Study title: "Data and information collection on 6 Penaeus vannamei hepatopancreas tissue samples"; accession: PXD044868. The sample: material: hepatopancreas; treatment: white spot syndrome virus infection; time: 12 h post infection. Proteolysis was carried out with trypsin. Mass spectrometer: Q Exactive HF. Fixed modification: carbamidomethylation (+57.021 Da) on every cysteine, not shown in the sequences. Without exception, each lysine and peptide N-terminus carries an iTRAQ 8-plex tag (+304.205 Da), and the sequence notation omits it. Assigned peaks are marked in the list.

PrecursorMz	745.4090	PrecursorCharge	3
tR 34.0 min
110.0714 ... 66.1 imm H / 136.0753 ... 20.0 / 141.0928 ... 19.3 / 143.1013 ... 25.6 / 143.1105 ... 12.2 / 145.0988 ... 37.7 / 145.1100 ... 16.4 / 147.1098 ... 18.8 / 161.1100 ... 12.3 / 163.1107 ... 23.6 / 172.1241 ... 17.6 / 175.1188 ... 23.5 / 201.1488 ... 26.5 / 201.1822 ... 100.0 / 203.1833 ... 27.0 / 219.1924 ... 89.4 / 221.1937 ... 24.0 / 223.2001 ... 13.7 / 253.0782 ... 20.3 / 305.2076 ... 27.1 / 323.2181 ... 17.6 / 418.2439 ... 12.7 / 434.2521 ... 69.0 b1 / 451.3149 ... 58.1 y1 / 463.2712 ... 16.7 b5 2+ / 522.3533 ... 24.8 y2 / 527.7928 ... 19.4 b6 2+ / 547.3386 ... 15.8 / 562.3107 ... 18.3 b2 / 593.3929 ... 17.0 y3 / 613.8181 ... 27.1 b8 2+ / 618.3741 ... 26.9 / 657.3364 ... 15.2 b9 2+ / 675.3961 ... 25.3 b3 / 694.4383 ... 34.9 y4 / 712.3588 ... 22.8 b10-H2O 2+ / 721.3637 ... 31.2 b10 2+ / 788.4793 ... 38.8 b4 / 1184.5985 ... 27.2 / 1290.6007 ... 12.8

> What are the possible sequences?
EQLLHEGDSQVTAAK
Match confidence: 99%
Other contenders: none close

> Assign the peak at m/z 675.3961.
m/z 675.3961 is identified as b3, representing the first 3 residues (EQL), charge 1+.

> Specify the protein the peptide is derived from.
Zinc finger RNA-binding protein (C7M84_023410, A0A3R7Q1B7), residues 159 to 173.

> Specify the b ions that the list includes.
b1, b2, b3, b4, b5, b6, b8, b9 and b10.